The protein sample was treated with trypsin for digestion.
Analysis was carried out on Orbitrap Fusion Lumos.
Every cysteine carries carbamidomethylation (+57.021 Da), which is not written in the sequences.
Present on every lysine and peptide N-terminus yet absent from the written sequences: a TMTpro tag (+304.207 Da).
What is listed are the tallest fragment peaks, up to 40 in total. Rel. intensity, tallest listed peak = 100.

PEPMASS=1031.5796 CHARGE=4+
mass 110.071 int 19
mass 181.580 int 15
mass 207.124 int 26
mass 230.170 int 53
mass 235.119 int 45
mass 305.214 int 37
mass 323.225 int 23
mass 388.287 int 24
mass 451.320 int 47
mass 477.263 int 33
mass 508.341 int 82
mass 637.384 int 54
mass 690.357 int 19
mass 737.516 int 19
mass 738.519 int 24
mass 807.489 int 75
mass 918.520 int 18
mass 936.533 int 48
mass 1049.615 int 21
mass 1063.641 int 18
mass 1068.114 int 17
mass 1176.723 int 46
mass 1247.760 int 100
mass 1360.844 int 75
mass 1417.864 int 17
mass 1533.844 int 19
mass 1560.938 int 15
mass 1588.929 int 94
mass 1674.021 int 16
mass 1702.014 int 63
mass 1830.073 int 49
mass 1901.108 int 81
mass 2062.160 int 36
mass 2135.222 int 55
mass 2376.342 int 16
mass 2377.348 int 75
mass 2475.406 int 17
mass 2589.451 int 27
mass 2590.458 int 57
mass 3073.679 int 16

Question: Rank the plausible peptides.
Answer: {"GDKPGLAIGGNIQAPHLEVNPSSVNIEGLEGK": "secure, 99%"}

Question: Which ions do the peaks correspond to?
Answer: b7 = 1247.760, b11 = 1588.929, y2 = 508.341, b14 = 1901.108, b8 = 1360.844, y5 = 807.489, b18 = 2377.348, b12 = 1702.014, b20 = 2590.458, b16 = 2135.222, y3 = 637.384, b13 = 1830.073, y6 = 936.533, y1 = 451.320, b6 = 1176.723, internal PH = 235.119, cleaved tag = 305.214, prec(2+) = 2062.160, b2 = 477.263, internal PH-CO = 207.124, y7 = 1049.615, y12 = 1533.844, Imm-H = 110.071, internal PHLEVN = 690.357, b5 = 1063.641, y6-H2O = 918.520, b9 = 1417.864, b16(2+) = 1068.114, a12 = 1674.021, a11 = 1560.938

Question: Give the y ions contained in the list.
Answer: y1, y2, y3, y5, y6, y7 and y12.

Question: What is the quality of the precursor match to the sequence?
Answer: Error in ppm: 0.0 (calculated m/z 1031.5796).